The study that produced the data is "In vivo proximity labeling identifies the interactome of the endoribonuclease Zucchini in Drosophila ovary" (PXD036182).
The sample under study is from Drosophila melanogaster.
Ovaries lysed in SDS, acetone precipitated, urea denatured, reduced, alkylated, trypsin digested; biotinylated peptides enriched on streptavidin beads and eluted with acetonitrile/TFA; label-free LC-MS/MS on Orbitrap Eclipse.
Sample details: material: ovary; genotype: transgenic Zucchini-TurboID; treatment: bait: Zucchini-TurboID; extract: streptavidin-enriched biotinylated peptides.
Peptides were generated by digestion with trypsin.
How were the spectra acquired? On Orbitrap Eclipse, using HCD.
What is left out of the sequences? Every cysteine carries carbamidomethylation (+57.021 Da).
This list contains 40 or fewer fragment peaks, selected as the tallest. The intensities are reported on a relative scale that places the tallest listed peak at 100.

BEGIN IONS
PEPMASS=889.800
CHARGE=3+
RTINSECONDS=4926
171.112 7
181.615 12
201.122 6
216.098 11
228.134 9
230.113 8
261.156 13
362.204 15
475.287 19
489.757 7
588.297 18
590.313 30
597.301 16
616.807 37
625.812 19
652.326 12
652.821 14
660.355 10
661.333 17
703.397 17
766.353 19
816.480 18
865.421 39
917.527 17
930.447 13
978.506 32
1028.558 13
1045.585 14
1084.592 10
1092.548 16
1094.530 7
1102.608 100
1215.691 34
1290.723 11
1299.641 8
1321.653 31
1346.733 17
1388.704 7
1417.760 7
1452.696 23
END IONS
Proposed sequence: RYAM(+15.99)LDVLNTGAMIGQTLIDLTNK
Probability correct: 0.99
Modifications: oxidation on M4
Bond coverage: 17 of 23
Marked peaks: y(10) 1102.608; b(7) 865.421; b(11)-H2O++ 616.807; y(11) 1215.691; b(8) 978.506; b(12) 1321.653; y(5) 590.313; b(13) 1452.696; b(6) 766.353; y(4) 475.287; b(11)++ 625.812; b(10)-H2O++ 588.297; y(7) 816.480; y(8) 917.527; b(12)++ 661.333; y(12) 1346.733; y(6) 703.397; b(9) 1092.548; b(10)++ 597.301; y(3) 362.204; y(9) 1045.585; b(12)-NH3++ 652.821; y(9)-NH3 1028.558; y(2) 261.156; b(12)-H2O++ 652.326; int(NT) 216.098; y(10)-H2O 1084.592; int(LN) 228.134; int(QT) 230.113; b(13)-CH4SO 1388.704; b(8)++ 489.757; int(IG) 171.112; y(13) 1417.760